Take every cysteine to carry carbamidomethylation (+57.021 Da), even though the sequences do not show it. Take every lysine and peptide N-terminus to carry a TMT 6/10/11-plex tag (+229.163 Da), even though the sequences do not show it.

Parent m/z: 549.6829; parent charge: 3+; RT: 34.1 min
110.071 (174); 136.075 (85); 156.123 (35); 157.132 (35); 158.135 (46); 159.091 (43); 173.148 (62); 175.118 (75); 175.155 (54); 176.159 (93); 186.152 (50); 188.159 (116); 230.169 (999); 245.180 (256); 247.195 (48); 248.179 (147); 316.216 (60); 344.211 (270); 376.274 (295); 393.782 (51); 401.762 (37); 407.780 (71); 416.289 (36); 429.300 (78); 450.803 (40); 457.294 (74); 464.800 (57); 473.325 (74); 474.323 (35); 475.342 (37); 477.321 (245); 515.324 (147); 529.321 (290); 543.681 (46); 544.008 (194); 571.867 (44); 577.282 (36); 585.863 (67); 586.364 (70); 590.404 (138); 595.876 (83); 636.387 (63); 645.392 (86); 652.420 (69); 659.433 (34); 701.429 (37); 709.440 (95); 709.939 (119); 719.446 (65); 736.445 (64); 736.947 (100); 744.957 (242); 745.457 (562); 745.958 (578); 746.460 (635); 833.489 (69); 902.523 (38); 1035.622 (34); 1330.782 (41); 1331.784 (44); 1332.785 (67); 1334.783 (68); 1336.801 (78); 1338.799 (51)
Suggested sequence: NLKNEITK (confidence 0.99)
Modified residues: only the fixed ones; Molecular formula: C65[13C]12H134N15[15N]3O20; Mass error: -4.0 ppm; Matched intensity: 41%; Cleavages seen: 7 of 7; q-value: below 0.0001; Protein match: Coatomer subunit alpha (Copa, Q8CIE6); Protein positions: 439-446; Residues the ladder does not order: none
Identified fragments:
intact tag: 230.169
a1: 316.216
b1: 344.211
y1: 376.274
b3 2+: 407.780
a2: 429.300
b2: 457.294
b4 2+: 464.800
y2: 477.321
b5 2+: 529.321
prec-H2O 3+: 543.681
prec-NH3 3+: 544.008
b6 2+: 585.863
b6 2+ M+1: 586.364
y3: 590.404
y6 2+: 595.876
b7 2+: 636.387
y7 2+: 652.420
y4-H2O: 701.429
y4: 719.446
y5: 833.489

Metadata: Taxonomy: Mus musculus. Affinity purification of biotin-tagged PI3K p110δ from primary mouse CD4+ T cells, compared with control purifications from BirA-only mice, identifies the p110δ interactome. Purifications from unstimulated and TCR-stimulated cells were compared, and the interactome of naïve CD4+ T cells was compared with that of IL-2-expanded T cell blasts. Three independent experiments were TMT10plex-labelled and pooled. The sample: material: CD4+ T cell blasts; extract: streptavidin affinity purification; mixed: p110δ-AviTag vs control pull-down, unstimulated vs TCR-stimulated. The digestion used trypsin. Instrument used: Q Exactive Plus. Fragmentation used: HCD.